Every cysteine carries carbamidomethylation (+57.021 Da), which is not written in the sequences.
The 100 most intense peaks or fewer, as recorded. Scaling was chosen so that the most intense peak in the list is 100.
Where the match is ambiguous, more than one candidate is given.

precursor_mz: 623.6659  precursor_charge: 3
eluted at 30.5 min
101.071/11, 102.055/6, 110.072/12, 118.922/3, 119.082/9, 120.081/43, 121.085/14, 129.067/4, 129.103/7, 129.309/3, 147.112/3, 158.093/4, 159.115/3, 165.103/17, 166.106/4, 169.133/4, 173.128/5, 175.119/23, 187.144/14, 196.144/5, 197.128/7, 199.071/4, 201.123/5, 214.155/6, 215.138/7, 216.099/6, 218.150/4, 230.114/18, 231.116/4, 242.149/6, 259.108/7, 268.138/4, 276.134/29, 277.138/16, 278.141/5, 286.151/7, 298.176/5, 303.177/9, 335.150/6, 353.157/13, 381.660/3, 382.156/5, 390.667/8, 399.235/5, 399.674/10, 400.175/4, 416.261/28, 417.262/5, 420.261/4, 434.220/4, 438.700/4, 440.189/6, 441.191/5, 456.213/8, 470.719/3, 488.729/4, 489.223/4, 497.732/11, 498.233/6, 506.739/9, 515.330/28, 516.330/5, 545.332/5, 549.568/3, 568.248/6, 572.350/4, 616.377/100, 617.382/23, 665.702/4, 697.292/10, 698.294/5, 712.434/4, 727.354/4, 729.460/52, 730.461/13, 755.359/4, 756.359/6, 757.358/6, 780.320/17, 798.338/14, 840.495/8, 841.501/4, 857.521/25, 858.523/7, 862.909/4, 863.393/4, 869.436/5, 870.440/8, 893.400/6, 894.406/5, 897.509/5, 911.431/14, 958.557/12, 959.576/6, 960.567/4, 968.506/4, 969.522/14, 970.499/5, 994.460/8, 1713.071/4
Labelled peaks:
- 616.377: y5
- 729.460: y6
- 416.261: y3
- 515.330: y4
- 857.521: y7
- 175.119: y1
- 617.382: y5+i
- 230.114: TQ internal
- 780.320: b7-H2O
- 187.144: TL-CO internal
- 798.338: b7
- 353.157: b3
- 730.461: y6+i
- 110.072: immonium H
- 101.071: immonium Q
- 497.732: b9-H2O^2
- 697.292: b6
- 399.674: b7^2
- 303.177: y2
- 506.739: b9^2
- 994.460: b9-H2O
- 390.667: b7-H2O^2
- 840.495: y7-NH3
- 456.213: b8^2
- 858.523: y7+i
- 215.138: TL internal
- 286.151: y2-NH3
- 197.128: TL-H2O internal
- 242.149: QI internal
- 498.233: b9-H2O^2+i
- 214.155: QI-CO internal
- 568.248: b5
- 440.189: b4
- 216.099: b2
- 102.055: immonium E
- 335.150: b3-H2O
- 698.294: b6+i
- 516.330: y4+i
- 417.262: y3+i
- 173.128: TV-CO internal
- 399.235: y3-NH3
- 201.123: TV internal
- 712.434: y6-NH3
- 400.175: b7^2+i
- 231.116: TQ internal+i
- 841.501: y7-NH3+i
- 420.261: y7-H2O^2
- 199.071: b2-NH3
- 158.093: y1-NH3
Candidates:
1. TNHSQETLTQITVLQR	0.99
PTMs: none; Molecular formula: C78H133N25O28; Mass error: +0.4 ppm; Bond coverage: 14 of 15; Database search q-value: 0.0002; Protein: Leucine-rich repeat-containing protein DDB_G0290503 isoform X1 (LOC106569441, A0ABM3CUI0); Position in protein: 236-251; Organism: Salmo salar; Precursor neutral mass: 1867.976 Da

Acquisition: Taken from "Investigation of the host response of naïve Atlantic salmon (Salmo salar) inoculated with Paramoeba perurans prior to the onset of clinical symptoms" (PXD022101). Sample source (organism): Salmo salar. The sample: material: blood serum. The proteins underwent trypsin digestion. Run on Q Exactive, fragmented with HCD.